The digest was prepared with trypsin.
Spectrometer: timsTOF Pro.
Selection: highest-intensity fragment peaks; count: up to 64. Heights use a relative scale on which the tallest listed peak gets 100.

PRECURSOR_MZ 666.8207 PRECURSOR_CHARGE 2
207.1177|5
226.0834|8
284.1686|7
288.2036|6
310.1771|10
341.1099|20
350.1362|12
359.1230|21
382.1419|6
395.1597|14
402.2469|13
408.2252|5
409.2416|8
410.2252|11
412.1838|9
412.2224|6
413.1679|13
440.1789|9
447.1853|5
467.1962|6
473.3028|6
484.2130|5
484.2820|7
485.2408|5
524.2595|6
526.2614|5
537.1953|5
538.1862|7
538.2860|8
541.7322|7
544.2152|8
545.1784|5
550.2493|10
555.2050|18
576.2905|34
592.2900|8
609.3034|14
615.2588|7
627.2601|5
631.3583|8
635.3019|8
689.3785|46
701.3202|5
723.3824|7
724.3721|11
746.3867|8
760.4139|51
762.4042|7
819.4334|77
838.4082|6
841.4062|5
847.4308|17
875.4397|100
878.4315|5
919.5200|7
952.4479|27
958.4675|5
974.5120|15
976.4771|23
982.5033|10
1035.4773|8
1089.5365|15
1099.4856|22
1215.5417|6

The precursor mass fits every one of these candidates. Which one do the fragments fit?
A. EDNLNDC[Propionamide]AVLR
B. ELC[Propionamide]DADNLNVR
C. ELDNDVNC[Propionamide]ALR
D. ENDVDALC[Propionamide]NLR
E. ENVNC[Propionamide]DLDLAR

ENDVDALC[Propionamide]NLR (D).

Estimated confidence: high, 99%
Ion assignments: y7 (875.4397); y6 (760.4139); y5 (689.3785); y4 (576.2905); b3 (359.1230); b3-H2O (341.1099); b5-H2O (555.2050); y9 (1089.5365); y8 (974.5120); y3 (402.2469); b4-H2O (440.1789); b2-H2O (226.0834); y2 (288.2036)